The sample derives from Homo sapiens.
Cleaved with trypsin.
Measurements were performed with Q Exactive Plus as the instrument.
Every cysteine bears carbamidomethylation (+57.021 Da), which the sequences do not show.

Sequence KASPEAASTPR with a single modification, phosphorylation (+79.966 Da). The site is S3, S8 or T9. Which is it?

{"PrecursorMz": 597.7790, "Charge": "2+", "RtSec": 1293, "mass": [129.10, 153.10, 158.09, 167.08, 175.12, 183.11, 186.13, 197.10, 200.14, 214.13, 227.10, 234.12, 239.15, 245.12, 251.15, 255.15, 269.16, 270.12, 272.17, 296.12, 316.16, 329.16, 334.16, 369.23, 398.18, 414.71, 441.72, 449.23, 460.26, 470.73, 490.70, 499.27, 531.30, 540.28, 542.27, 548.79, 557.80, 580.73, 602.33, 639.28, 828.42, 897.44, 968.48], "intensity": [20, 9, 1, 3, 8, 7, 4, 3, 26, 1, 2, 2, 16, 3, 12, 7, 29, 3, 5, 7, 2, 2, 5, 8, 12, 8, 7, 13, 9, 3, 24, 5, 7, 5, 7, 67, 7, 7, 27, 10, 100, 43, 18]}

It sits on S3: KAS(ph)PEAASTPR. A fit to y4 at 460.26, y6 at 602.33 and y8 at 828.42 is obtained with S3 and not with S8. Placement on S3 fits y4 at 460.26, y6 at 602.33 and y8 at 828.42; placement on T9 does not.

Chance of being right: 99%
Ions assigned: 175.12 y1, 272.17 y2, 460.26 y4, 602.33 y6, 828.42 y8, 414.71 y8(2+), 200.14 b2, 158.09 y1-NH3, 255.15 y2-NH3, 897.44 y9-H3PO4, 449.23 y9-H3PO4(2+), 968.48 y10-H3PO4, 183.11 b2-NH3, 269.16 b3-H3PO4, 548.79 precursor-H3PO4(2+), 227.10 int. PE